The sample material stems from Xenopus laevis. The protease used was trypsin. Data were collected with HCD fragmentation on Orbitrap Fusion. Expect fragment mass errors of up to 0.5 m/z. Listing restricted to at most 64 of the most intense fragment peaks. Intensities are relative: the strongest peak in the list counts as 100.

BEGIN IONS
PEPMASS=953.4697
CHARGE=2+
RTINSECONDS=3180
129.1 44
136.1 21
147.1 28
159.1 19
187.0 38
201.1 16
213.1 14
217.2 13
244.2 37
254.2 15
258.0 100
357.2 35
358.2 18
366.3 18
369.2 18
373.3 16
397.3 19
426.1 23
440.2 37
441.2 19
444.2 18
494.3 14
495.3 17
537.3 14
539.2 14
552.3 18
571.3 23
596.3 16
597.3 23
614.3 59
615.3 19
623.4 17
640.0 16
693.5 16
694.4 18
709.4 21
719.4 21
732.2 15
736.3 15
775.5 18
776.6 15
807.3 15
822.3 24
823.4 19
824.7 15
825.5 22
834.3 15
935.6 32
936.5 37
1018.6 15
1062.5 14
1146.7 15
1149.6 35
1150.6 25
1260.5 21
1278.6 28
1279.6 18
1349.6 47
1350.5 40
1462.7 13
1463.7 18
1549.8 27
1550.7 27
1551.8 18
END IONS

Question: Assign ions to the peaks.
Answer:
y1 +K: 147.1
y6: 719.4
y7 +D: 834.3
y9 +VE: 1062.5
y10 +S: 1149.6
y11 +E: 1278.6
y11(2+): 640.0
y12 +A: 1349.6
y13 +L: 1462.7
y14 +S: 1549.8
y14(2+): 775.5
b2 +DA: 187.0
b3 +A: 258.0
b4 +V: 357.2
b5 +S: 444.2
y1-H2O: 129.1
y11-H2O: 1260.5
b5-H2O: 426.1
b6-H2O: 539.2
a2: 159.1
y10 iso1: 1150.6
y11 iso1: 1279.6
y12 iso1: 1350.5
y14 iso1: 1550.7

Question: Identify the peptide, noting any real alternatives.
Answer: DAAVSLAESVEDKSDLEK (99%)

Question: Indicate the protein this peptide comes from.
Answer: Ran GTPase-activating protein 1 (rangap1, O13066), residues 308 to 325 (other genes whose proteins hold it: 2).

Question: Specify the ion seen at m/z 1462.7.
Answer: The peak at m/z 1462.7 is y13: the last 13 residues (LAESVEDKSDLEK), charge 1+.